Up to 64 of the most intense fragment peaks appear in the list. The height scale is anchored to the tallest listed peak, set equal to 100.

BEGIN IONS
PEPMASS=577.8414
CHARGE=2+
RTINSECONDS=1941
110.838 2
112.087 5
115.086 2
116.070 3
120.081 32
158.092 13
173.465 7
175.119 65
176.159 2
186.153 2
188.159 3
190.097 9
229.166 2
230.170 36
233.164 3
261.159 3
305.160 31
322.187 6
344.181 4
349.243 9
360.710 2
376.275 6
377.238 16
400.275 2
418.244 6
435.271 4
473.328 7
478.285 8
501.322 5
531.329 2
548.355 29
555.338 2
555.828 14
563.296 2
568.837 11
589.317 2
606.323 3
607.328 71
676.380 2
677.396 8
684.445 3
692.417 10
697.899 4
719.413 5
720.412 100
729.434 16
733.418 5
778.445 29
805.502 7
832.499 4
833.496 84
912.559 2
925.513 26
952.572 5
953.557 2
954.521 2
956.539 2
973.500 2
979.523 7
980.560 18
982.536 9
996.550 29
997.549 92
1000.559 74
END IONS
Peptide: [TMT6plex]-FTELLFR
Match probability: 0.99
Other contenders: none found
Elemental formula: C53[13C]4H88N11[15N]O13
Intensity explained: 63%
Bond coverage: 6 of 6
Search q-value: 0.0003
Protein: Putative calcium ion binding protein (CTHT_0009800, G0S0F1)
Protein positions: 235-241
Taxon: Chaetomium thermophilum
Residues the ladder does not order: none
Assignments: y_1 at 175.119; y_2 at 322.187; y_3 at 435.271; y_4 at 548.355; y_5 at 677.396; y_6 at 778.445; b_1 at 377.238; b_2 at 478.285; b_3 at 607.328; b_4 at 720.412; b_5 at 833.496; b_6 at 980.560; y_1-NH3 at 158.092; y_2-NH3 at 305.160; y_3-NH3 at 418.244; y_4-NH3 at 531.329; b_3-H2O at 589.317; a_1 at 349.243; a_4 at 692.417; a_5 at 805.502; a_6 at 952.572; precursor-H2O++ at 568.837; int LF-CO at 233.164; int LF at 261.159; int TEL at 344.181; R-NH3 immonium at 112.087; F immonium at 120.081; intact tag at 230.170

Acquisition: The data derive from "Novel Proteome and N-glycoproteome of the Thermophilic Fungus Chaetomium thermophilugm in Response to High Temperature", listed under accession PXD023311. The biological source of the sample is Thermochaetoides thermophila. The proteins had been digested by trypsin. The peptide ions were fragmented by HCD; the mass spectrometer was Q Exactive Plus.